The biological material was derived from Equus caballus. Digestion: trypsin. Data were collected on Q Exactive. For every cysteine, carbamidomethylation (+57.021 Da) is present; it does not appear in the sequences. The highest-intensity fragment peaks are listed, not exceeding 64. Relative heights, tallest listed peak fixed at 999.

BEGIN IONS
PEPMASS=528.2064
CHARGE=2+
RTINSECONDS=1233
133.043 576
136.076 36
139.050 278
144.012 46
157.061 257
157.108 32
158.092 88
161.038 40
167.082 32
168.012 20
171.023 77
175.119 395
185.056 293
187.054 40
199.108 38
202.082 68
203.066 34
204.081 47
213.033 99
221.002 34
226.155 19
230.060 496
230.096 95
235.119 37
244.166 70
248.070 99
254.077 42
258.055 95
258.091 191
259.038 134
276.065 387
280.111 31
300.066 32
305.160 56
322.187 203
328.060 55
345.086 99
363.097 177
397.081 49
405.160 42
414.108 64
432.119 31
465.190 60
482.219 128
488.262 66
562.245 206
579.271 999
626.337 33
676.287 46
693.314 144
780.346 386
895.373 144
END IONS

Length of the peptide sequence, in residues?
8 residues in total.

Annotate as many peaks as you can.
175.119 [y1], 322.187 [y2], 482.219 [y3], 579.271 [y4], 693.314 [y5], 780.346 [y6], 895.373 [y7], 276.065 [b2], 363.097 [b3], 157.108 [y1-H2O], 158.092 [y1-NH3], 305.160 [y2-NH3], 465.190 [y3-NH3], 562.245 [y4-NH3], 676.287 [y5-NH3], 258.055 [b2-H2O], 345.086 [b3-H2O], 133.043 [a1], 248.070 [a2], 185.056 [internal DS-H2O], 202.082 [internal SN], 203.066 [internal DS], 230.096 [internal PC-CO], 258.091 [internal PC], 405.160 [internal PCF]

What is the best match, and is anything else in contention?
- CDSNPCFR 99%